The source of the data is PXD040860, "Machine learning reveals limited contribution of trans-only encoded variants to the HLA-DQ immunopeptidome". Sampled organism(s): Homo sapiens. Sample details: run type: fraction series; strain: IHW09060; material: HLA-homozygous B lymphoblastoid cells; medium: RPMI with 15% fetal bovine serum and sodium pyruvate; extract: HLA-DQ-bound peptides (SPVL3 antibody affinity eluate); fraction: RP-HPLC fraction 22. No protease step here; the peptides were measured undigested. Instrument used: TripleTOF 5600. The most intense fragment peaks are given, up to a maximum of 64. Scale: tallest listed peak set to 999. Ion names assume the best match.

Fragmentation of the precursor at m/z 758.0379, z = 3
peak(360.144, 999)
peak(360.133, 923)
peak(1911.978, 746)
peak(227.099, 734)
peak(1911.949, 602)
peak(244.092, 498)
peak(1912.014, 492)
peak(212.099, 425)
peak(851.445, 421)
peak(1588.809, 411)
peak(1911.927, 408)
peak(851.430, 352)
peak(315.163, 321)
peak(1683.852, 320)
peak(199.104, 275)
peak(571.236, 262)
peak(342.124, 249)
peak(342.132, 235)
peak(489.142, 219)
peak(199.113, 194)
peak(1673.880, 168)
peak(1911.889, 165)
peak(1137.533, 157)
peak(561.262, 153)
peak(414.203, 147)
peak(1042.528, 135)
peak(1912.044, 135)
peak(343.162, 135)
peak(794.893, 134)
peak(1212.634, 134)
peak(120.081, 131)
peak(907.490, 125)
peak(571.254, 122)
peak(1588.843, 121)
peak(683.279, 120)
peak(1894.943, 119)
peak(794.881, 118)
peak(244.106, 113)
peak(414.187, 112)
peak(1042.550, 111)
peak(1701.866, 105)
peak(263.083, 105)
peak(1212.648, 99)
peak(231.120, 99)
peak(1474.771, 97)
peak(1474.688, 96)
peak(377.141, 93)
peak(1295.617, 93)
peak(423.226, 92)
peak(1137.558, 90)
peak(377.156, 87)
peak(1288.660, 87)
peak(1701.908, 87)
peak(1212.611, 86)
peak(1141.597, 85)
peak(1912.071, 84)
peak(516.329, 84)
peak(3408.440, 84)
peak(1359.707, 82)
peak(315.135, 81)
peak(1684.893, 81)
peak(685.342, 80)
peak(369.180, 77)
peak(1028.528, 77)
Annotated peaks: 263.083 -> y2, 360.144 -> y3, 571.236 -> y5, 244.092 -> b3, 343.162 -> b4, 414.203 -> b5, 561.262 -> b6, 1212.634 -> b12, 1359.707 -> b13, 1474.771 -> b14, 1588.809 -> b15, 794.893 -> b15^2, 1701.866 -> b16, 851.430 -> b16^2, 342.132 -> y3-H2O, 1911.927 -> y17-H2O, 907.490 -> b9-H2O, 1683.852 -> b16-H2O, 1894.943 -> b18-H2O, 315.163 -> a4, 1673.880 -> a16, 377.141 -> internal FDN, 120.081 -> imm. F
Candidate sequences:
1. AGDVAFVKHSTVFDNLPNPED | near certain, 99%
Precursor mass error: +4.9 ppm | Share of listed intensity explained: 40% | Bond coverage: 11 of 20 | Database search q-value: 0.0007 | Protein match: Serotransferrin (TF, Q29443) | Location: 222-242 | Precursor neutral mass: 2271.092 Da